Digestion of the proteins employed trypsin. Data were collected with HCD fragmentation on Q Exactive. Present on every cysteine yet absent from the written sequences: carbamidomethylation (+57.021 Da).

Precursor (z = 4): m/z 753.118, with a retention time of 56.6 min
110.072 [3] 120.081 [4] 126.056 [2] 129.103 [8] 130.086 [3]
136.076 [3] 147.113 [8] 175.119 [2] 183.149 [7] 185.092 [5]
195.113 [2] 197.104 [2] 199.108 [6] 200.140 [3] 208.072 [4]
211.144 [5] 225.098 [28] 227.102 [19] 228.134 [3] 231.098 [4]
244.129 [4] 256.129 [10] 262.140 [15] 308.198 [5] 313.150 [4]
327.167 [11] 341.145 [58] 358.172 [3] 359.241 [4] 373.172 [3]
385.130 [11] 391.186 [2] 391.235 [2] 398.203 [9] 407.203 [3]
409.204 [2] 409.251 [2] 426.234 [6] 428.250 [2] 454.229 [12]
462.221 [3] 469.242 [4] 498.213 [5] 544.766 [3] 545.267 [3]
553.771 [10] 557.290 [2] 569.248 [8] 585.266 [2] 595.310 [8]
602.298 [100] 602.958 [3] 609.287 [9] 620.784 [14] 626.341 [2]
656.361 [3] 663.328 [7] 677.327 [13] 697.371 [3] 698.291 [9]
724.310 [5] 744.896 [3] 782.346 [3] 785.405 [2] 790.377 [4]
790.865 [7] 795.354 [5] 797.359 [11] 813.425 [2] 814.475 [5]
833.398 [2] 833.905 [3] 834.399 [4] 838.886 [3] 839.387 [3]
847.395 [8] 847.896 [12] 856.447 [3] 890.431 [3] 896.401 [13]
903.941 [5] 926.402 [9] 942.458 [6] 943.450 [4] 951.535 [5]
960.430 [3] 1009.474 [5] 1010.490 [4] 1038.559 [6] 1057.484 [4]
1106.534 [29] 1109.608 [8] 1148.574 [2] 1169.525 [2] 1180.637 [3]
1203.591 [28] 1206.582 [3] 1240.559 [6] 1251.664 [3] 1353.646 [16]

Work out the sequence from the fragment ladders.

The uncharged mass of the precursor at m/z 753.118 (4+) is 3008.443 Da.

With water plus a proton (19.018) as the starting point, the y ladder from the C-terminus reads:
y1 147.113: +128.095 = K
y2 262.140: +115.027 = D
y3 391.186: +129.046 = E
y4 462.221: +71.035 = A
y5 609.287: +147.066 = F
y6 724.310: +115.023 = D
y7 795.354: +71.044 = A
y8 896.401: +101.047 = T
y9 1009.474: +113.073 = L/I
y10 1106.534: +97.060 = P
y11 1203.591: +97.057 = P
What remains between the final y ion and the whole peptide (MH+)? 1805.86 = a stretch of undetermined residues

b fragments, read from the N-terminus, starting with one proton (1.007):
b2 225.098: +224.091 = a gap, perhaps H + S
b3 385.130: +160.032 = C(+57.02)
b4 498.213: +113.083 = L/I
b5 569.248: +71.035 = A
b6 698.291: +129.043 = E
b7 797.359: +99.068 = V
b8 926.402: +129.043 = E
b10 1169.525: +243.123 = a gap, perhaps D + K, or R + S
b11 1240.559: +71.034 = A
b12 1353.646: +113.087 = L/I

From b 1353.646, y 1203.591 and the neutral mass: 453.22 = a stretch of undetermined residues

These singly charged ions give only part of the sequence: {224.091}CLAEVE{243.123}AL{453.22}PPLTADFAEDK. L = Leu or Ile.

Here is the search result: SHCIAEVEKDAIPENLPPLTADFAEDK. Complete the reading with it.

- SH: calculated 224.091, observed 224.091
- KD: calculated 243.122, observed 243.123
- PENL: calculated 453.222, observed 453.22
The peptide's calculated mass is 3008.444 Da.

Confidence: high
Marked peaks: 602.30 -> y11^2; 341.15 -> internal PEN; 1106.53 -> y10; 225.10 -> b2; 1203.59 -> y11; 227.10 -> internal PE; 1353.65 -> b12; 262.14 -> y2; 620.78 -> b11^2; 677.33 -> b12^2; 896.40 -> y8; 454.23 -> internal IPEN; 847.90 -> b15^2 13C; 797.36 -> b7; 385.13 -> b3; 553.77 -> y10^2; 698.29 -> b6; 926.40 -> b8; 609.29 -> y5; 847.40 -> b15^2; 147.11 -> y1; 569.25 -> b5; 129.10 -> y1-H2O; 595.31 -> internal PPLTAD; 183.15 -> internal IP-CO; 199.11 -> internal PE-CO; 1240.56 -> b11; 724.31 -> y6; 498.21 -> b4; 211.14 -> internal IP; 308.20 -> internal LPP; 903.94 -> b16^2; 1009.47 -> y9; 795.35 -> y7; 120.08 -> immonium F; 943.45 -> b17-H2O^2; 244.13 -> y2-H2O; 790.38 -> b14^2; 839.39 -> b15-NH3^2 13C; 545.27 -> y10-H2O^2 13C; 130.09 -> y1-NH3; 373.17 -> y3-H2O; 544.77 -> y10-H2O^2; 200.14 -> internal NL-CO; 838.89 -> b15-NH3^2; 110.07 -> immonium H; 228.13 -> internal NL; 462.22 -> y4; 602.96 -> b16^3; 197.10 -> a2; 195.11 -> internal PP; 585.27 -> b10^2; 391.19 -> y3; 428.25 -> internal KDAI; 1169.53 -> b10